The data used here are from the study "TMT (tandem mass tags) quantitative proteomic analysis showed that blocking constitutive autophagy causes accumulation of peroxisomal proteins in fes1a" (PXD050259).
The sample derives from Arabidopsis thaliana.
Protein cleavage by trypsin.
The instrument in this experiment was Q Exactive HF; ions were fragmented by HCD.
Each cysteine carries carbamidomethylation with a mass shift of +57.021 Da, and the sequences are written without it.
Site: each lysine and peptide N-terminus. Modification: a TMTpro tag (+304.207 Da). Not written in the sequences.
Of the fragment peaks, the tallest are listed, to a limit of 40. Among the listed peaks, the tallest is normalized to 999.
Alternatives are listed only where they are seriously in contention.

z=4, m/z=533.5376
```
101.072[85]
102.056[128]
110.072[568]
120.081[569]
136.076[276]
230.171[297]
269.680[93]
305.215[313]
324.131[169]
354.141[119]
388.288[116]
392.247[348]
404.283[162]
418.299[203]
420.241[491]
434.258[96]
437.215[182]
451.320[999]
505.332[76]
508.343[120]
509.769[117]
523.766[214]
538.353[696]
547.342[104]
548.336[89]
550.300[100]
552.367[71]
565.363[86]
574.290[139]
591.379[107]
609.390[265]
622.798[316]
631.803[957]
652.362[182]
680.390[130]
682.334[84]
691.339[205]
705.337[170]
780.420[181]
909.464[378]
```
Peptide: SPYQEHTDFLASK - confident, 99%
Modifications: only the fixed ones | Elemental formula: C84[13C]14H149N19[15N]4O29 | Cleavages seen: 11 of 12 | Observed mass: 2130.121 Da | Stretches of unproven order: P2-Y3
Peak labels:
451.32: y1
631.80: b8++
538.35: y2
120.08: imm F
110.07: imm H
909.46: b5
392.25: b1
622.80: b8-H2O++
305.22: intact tag
136.08: imm Y
609.39: y3
523.77: b6++
652.36: b3
780.42: b4
705.34: b9++
574.29: b7++
102.06: imm E
354.14: internal HTD
591.38: y3-H2O
269.68: y2++
101.07: imm Q